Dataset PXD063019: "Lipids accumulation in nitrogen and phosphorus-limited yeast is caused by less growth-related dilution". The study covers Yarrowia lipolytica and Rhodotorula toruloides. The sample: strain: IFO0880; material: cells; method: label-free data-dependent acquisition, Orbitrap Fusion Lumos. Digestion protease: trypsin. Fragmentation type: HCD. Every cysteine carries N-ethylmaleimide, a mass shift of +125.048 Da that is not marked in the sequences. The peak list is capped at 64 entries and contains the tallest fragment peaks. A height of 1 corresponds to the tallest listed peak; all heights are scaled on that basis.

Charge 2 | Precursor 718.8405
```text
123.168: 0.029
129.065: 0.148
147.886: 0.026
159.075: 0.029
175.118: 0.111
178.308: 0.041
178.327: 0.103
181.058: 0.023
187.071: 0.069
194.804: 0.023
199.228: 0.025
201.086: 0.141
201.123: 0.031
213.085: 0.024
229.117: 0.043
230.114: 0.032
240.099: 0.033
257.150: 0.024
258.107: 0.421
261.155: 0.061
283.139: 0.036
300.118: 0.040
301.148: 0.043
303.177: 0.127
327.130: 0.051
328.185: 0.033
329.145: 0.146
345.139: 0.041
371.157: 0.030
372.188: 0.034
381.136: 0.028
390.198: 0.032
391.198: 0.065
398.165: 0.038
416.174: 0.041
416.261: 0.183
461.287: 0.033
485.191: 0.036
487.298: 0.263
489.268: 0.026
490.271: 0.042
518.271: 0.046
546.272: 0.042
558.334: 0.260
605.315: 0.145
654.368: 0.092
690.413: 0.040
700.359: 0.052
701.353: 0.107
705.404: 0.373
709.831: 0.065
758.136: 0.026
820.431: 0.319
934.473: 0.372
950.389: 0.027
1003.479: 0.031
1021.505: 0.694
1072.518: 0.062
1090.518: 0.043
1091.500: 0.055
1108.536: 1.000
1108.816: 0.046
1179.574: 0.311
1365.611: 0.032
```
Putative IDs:
1. AGEASSNDFAALQR	99%
PTMs: none | Mass error: -1.9 ppm | Bonds covered: 12 of 13 | Precursor neutral mass: 1435.666 Da
Annotated peaks: y10 at 1108.536 | y9 at 1021.505 | b3 at 258.107 | y6 at 705.404 | y8 at 934.473 | y7 at 820.431 | y11 at 1179.574 | y4 at 487.298 | y5 at 558.334 | y3 at 416.261 | b2 at 129.065 | b4 at 329.145 | int(EA) at 201.086 | y2 at 303.177 | y1 at 175.118 | int(GE) at 187.071 | parent-H2O++ at 709.831 | y10-NH3 at 1091.500 | y10-H2O at 1090.518 | a4 at 301.148 | b5 at 416.174 | int(GEAS) at 345.139 | b5-H2O at 398.165 | b3-H2O at 240.099 | a3 at 230.114 | int(AS) at 159.075 | b10 at 950.389